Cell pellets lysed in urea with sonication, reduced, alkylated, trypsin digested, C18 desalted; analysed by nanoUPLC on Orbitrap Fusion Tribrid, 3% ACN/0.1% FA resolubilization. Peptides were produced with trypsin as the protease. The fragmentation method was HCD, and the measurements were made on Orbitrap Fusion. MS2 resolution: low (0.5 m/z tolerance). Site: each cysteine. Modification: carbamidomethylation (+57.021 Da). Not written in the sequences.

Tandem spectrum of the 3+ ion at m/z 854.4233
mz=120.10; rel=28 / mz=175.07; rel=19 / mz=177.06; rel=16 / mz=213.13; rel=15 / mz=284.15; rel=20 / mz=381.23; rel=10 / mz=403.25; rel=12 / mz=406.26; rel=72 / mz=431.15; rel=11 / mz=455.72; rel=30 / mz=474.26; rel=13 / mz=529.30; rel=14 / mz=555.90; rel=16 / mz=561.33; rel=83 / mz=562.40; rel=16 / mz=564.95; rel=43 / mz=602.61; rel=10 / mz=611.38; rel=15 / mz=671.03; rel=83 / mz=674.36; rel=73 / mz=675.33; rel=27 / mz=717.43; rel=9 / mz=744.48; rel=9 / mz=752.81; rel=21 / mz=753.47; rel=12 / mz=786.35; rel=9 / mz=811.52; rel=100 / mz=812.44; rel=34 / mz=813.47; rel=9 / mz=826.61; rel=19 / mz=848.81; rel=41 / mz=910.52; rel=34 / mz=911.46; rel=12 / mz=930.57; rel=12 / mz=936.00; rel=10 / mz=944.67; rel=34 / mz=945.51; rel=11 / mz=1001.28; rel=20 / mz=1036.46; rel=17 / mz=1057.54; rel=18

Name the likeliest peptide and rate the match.
GFGFIQRDDGQPDAFVHISAVER
Match confidence: very high, 99%

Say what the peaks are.
- 120.10: immonium F
- 175.07: y1+
- 177.06: a2+
- 403.25: y3+
- 406.26: y7++
- 455.72: y8++
- 474.26: y4+
- 529.30: y9++
- 561.33: y5+
- 562.40: y5+ M+1
- 564.95: y10++
- 611.38: b11++
- 671.03: y12++
- 674.36: y6+
- 675.33: y6+ M+1
- 717.43: b13++
- 752.81: b14++
- 786.35: y21+++
- 811.52: y7+
- 812.44: y7+ M+1
- 826.61: b15++
- 910.52: y8+
- 911.46: y8+ M+1
- 944.67: b17++
- 1001.28: b18++
- 1036.46: b9+
- 1057.54: y9+

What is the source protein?
Cold-shock protein (NS319_02500, A0A147J331, Sphingomonas sanguinis), residues 228 to 250; number of other genes with the same peptide: 5.

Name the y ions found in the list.
y1, y3, y4, y5, y6, y7, y8, y9, y10, y12 and y21.

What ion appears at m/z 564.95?
m/z: 564.95 | Ion: y10++ | Description: the last 10 residues (AFVHISAVER), charge 2+